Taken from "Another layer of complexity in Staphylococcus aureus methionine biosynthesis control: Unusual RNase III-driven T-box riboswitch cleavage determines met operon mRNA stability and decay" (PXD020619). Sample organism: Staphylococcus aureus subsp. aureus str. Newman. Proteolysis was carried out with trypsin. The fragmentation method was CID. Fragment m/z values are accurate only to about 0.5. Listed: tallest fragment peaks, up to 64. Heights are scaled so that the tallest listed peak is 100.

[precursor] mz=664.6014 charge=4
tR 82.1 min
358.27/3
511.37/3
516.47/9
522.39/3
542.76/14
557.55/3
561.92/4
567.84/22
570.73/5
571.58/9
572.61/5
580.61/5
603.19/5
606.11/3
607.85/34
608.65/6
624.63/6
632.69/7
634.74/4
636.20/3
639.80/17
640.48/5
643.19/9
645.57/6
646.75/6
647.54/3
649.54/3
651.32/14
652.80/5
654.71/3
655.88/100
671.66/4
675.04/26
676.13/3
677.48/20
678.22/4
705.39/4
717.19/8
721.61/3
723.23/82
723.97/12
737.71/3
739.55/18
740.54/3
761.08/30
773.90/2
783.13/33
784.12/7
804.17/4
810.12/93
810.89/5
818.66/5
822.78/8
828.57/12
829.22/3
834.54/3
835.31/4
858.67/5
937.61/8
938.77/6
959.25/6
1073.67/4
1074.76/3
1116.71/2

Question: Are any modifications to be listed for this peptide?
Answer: Yes, it has a heavy SILAC label on K9, a heavy SILAC label on R14 and a heavy SILAC label on K23.

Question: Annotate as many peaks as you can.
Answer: y(21)+++ = 810.12 | y(19)+++ = 723.23 | y(14)++ = 783.13 | y(12)++ = 675.04 | y(15)+++ or y(10)++ = 567.84 | y(18)+++ = 677.48 | y(13)++ or b(6) = 739.55 | y(17)+++ = 639.80 | y(14)-H2O+++ = 516.47 | b(8)-H2O = 937.61 | b(8)-H2O 13C = 938.77 | b(9)-H2O = 1073.67 | b(3)-H2O = 358.27 | b(9)-H2O 13C = 1074.76

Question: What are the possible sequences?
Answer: EVFIHLTDK[Label:13C(6)15N(2)]SETIR[Label:13C(6)15N(4)]PELSNASDK[Label:13C(6)15N(2)]
Probability: 0.99
Also possible: none found

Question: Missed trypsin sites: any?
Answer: None were missed.

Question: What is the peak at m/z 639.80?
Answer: Peak m/z 639.80 -> y(17)+++: the last 17 residues (TDKSETIRPELSNASDK), charge 3+.

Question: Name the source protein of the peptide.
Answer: HTH-type transcriptional regulator MgrA (mgrA, P0C1S0), residues 93 to 115.